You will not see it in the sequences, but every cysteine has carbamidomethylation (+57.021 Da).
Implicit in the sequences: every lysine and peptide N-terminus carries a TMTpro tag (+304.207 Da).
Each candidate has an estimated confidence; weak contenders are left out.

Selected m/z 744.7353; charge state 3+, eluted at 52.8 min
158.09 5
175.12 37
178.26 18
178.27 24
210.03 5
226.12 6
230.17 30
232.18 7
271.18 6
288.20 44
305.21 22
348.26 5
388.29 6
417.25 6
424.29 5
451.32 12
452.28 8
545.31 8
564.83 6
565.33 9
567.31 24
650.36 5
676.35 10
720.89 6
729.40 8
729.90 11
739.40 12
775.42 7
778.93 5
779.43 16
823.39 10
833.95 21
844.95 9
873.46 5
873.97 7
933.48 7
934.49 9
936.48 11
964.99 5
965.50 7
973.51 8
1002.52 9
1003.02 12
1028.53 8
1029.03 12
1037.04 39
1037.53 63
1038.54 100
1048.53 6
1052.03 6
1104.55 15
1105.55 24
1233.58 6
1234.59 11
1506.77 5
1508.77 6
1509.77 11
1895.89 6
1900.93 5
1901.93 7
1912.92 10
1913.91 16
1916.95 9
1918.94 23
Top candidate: FDKEGNGTVMGAELR (confidence 80%) / FDKEGNGTVMGAEIR (confidence 15%)
The sequence fits with Ile and with Leu.
Observed mass: 2231.184 Da
Peak identities under the best match:
y1-NH3: 158.09
y1: 175.12
y2-NH3: 271.18
y2: 288.20
cleaved tag: 305.21
y3: 417.25
a1: 424.29
b1: 452.28
y5: 545.31
b4++: 564.83
b2: 567.31
b6++: 650.36
y6: 676.35
b8-NH3++: 720.89
b8++: 729.40
b8++ isotope: 729.90
y7: 775.42
b9++: 778.93
y9: 933.48
y11: 1104.55
y12: 1233.58

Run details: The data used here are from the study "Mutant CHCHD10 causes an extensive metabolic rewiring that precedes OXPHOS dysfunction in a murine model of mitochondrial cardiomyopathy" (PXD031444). Sample species: Mus musculus. The sample: material: heart. The digest was prepared with trypsin. The fragmentation method was HCD, and the measurements were made on Orbitrap Fusion Lumos.